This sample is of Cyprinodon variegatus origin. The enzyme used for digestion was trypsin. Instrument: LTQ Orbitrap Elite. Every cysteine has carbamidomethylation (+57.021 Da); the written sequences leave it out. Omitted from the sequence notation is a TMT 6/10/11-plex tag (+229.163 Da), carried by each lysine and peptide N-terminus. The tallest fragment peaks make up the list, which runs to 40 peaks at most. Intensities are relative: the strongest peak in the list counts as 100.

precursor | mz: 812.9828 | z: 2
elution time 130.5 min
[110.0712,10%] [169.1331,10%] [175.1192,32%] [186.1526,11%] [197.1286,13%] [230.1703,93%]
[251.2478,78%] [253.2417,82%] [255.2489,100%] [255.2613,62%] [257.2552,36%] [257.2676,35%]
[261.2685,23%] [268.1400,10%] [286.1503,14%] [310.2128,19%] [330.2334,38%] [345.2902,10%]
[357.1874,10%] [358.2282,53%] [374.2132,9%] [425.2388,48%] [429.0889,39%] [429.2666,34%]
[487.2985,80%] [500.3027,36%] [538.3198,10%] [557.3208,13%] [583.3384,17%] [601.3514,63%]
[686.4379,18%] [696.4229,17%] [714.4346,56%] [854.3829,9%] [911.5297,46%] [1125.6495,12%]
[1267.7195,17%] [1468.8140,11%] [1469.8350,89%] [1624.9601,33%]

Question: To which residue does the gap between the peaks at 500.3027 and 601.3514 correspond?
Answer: Spacing 101.0487 -> threonine (T), residue mass 101.0477.

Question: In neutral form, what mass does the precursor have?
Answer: 1623.951 Da, the result of (m/z minus 1.00728) times 2.

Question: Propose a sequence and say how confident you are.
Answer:
1. QAATIPVLDLAQR: 99%

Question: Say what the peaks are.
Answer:
- y1, 175.1192
- y3, 374.2132
- y4, 487.2985
- y8, 911.5297
- y10, 1125.6495
- b1, 358.2282
- b2, 429.2666
- b3, 500.3027
- b4, 601.3514
- b5, 714.4346
- y2-NH3, 286.1503
- y3-NH3, 357.1874
- b4-H2O, 583.3384
- b5-H2O, 696.4229
- a1, 330.2334
- a5, 686.4379
- prec, 1624.9601
- internal IPV, 310.2128
- internal PVLD, 425.2388
- internal PVLDL, 538.3198
- intact tag, 230.1703

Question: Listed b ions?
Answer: b1, b2, b3, b4 and b5.

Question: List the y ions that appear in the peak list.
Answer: y1, y3, y4, y8 and y10.

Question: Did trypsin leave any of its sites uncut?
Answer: No, none.